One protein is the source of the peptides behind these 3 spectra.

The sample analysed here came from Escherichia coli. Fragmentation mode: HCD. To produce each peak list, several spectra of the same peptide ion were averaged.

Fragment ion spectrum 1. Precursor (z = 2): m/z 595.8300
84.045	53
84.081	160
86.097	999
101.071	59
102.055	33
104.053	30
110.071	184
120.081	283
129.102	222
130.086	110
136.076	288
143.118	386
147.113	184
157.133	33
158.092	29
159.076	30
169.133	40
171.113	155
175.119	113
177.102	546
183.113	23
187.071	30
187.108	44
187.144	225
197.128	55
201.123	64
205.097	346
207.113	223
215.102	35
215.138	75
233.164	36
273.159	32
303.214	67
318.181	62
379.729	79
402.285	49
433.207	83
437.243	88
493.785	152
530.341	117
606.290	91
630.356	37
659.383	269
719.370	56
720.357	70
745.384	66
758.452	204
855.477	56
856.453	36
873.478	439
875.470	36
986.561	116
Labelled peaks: y1+ +K = 147.113; y2+ +R = 303.214; y3+ +V = 402.285; y4+ +Q = 530.341; y5+ +E = 659.383; y6+ +V = 758.452; y6++ = 379.729; y7+ +D = 873.478; y7++ = 437.243; y8+ +I = 986.561; y8++ = 493.785; b2+ +GF = 205.097; b3+ +I = 318.181; b4+ +D = 433.207; y1-H2O+ = 129.102; y1-NH3+ = 130.086; y7-NH3+ = 856.453; a2+ = 177.102; DV-CO internal = 187.108; DV internal = 215.102; imm(E-H2O) = 84.045; imm(K-NH3) = 84.081; imm(L/I) = 86.097; imm(Q) = 101.071; imm(E) = 102.055; imm(F) = 120.081
Putative peptide: GFIDVEQVRK
Posterior probability: 0.99
Other contenders: none

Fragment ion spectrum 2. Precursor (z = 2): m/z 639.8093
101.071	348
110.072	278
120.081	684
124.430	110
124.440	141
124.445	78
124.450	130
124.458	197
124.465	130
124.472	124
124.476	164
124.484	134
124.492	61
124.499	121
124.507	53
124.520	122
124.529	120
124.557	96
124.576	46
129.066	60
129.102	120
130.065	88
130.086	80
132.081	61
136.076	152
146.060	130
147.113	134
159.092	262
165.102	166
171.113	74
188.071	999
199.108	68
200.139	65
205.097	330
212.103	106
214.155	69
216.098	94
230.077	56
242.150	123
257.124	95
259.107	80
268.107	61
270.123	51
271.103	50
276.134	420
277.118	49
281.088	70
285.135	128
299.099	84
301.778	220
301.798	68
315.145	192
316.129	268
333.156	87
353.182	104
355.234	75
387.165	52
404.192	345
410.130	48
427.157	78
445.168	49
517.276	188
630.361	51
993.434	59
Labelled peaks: y1+ +W = 205.097; y2+ +Q = 333.156; b2+ +FQ = 276.134; b3+ +Q = 404.192; b4+ +L = 517.276; b5+ +L = 630.361; y2-H2O+ = 315.145; y2-NH3+ = 316.129; b2-NH3+ = 259.107; b3-NH3+ = 387.165; GDG internal = 230.077; QLL internal = 355.234; imm(Q) = 101.071; imm(F) = 120.081; imm(W) = 159.092
Putative peptide: FQQLLGDGSQW
Posterior probability: 0.99
Other contenders: none

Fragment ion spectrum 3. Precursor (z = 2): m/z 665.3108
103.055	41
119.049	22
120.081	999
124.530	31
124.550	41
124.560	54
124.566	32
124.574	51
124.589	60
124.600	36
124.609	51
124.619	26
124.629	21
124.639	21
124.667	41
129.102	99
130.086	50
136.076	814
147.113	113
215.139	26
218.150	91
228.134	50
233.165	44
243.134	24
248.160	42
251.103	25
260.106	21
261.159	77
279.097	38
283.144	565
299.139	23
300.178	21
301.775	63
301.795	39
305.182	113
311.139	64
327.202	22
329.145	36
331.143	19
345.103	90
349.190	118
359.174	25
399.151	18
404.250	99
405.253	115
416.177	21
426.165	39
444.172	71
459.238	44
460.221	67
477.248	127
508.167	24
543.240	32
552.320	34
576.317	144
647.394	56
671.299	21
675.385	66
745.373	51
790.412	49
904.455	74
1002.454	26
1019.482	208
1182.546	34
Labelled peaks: y1+ +K = 147.113; y2+ +A = 218.150; y3+ +M = 349.190; y4+ +Q = 477.248; y5+ +V = 576.317; y6+ +V = 675.385; y7+ +D = 790.412; y8+ +N = 904.455; y9+ +D = 1019.482; y10+ +Y = 1182.546; b2+ +FY = 311.139; b3+ +D = 426.165; y1-H2O+ = 129.102; y1-NH3+ = 130.086; y4-H2O+ = 459.238; y4-NH3+ = 460.221; y9-NH3+ = 1002.454; a2+ = 283.144; VQ internal = 228.134; YD-CO internal = 251.103; QM internal = 260.106; YD internal = 279.097; VVQ internal = 327.202; NDV internal = 329.145; QMA internal = 331.143; DND internal = 345.103; VQM internal = 359.174; DNDV internal = 444.172; YDND internal = 508.167; imm(F) = 120.081; imm(Y) = 136.076
Putative peptide: FYDNDVVQMAK
Posterior probability: 0.99
Other contenders: none

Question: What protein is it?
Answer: Glucose-1-phosphate thymidylyltransferase 1 (rfbA, P37744).

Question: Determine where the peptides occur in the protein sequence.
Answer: FQQLLGDGSQW (64-74), FYDNDVVQMAK (178-188), GFIDVEQVRK (262-271).

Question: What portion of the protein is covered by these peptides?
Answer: That is 32 of 293 residues, so 11%.